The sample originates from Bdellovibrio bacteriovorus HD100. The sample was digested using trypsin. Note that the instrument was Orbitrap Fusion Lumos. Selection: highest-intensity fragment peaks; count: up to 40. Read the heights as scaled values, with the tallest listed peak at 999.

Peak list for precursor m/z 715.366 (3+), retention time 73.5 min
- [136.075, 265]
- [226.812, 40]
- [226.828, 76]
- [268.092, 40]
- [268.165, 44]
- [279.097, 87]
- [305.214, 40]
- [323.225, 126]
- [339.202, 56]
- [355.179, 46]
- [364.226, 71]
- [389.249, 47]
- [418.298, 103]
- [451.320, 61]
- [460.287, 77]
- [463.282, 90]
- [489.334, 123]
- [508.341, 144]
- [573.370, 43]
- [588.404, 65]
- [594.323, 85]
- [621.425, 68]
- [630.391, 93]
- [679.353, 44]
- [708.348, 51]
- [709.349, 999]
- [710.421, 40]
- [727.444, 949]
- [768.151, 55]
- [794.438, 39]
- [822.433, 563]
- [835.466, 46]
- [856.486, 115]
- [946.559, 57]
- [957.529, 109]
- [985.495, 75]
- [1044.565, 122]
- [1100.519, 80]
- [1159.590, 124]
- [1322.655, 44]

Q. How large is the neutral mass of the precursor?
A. 2143.076 Da, which is the difference m/z − 1.00728 multiplied by 3.

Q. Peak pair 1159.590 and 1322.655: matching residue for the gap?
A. Between the peaks lies a gap of 163.065, matching tyrosine (Y), for which the residue mass is 163.063.

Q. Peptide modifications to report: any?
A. Yes. Modification entry: a TMTpro tag on the N-terminus.

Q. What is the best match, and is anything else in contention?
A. (tmtpro)-GTMDIYDSTEPGLALTR
How sure: 99%

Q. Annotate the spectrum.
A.
709.349 → b4
727.444 → y7
822.433 → b5
136.075 → imm(Y)
1159.590 → y11
1044.565 → y10
856.486 → y8
957.529 → y9
630.391 → y6
463.282 → b2
279.097 → YD internal
594.323 → b3
1100.519 → b7
460.287 → y4
985.495 → b6
364.226 → y7²⁺
339.202 → PGLA internal
389.249 → y3
1322.655 → y12
268.165 → PGL internal
573.370 → y5
710.421 → y7-NH3
305.214 → intact tag
794.438 → a5

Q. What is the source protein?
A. Cytochrome c domain-containing protein (Bd1159, Q6MNS8), residues 118 to 134.

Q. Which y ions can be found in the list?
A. y3, y4, y5, y6, y7, y8, y9, y10, y11 and y12.

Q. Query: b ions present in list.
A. b2, b3, b4, b5, b6 and b7.

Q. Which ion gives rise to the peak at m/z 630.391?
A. Ion: y6. m/z: 630.391. Corresponds to the last 6 residues (GLALTR), charge 1+.